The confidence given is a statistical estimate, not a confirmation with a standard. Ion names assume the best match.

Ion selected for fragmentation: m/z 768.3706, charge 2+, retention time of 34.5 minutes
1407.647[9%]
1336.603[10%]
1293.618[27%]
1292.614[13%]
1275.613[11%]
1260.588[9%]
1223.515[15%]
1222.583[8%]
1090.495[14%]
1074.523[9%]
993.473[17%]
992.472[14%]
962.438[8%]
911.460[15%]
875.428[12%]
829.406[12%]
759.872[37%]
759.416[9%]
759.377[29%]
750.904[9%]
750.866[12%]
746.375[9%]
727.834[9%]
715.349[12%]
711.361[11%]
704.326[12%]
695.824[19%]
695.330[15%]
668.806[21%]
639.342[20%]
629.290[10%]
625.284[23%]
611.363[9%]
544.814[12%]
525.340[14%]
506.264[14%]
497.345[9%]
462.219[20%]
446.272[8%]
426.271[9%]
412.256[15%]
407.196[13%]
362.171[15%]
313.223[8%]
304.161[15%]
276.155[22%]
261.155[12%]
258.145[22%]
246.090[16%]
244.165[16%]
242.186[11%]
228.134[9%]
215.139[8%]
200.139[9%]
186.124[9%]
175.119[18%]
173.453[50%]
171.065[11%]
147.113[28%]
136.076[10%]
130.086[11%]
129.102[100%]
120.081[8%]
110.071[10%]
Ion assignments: 147.11 [y1] | 276.16 [y2] | 462.22 [y4] | 625.28 [y5] | 875.43 [y7] | 1223.52 [y10] | 1336.60 [y11] | 668.81 [y11++] | 1407.65 [y12] | 704.33 [y12++] | 200.14 [b2] | 313.22 [b3] | 911.46 [b8] | 1074.52 [b9] | 1260.59 [b11] | 129.10 [y1-H2O] | 130.09 [y1-NH3] | 258.15 [y2-H2O] | 110.07 [immonium H] | 136.08 [immonium Y]
Assignment: KALGC(cam)MHIYGEEK
Match confidence: firm
Formula: C66H106N18O20S2 | Calculated mass: 1534.7272 Da | Mass error: -0.4 ppm | Share of listed intensity explained: 37% | Backbone bonds with an ion: 8 of 12 | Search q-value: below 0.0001 | Protein's organism: Sulfurospirillum multivorans | Observed mass: 1534.727 Da

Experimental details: Species listed for the study: Sulfurospirillum multivorans and Sulfurospirillum cavolei NBRC 109482. Recorded for this sample: material: cells; extract: crude extract, short SDS gel cleanup. Cleaved with trypsin. Instrument: Orbitrap Fusion; fragmentation: HCD.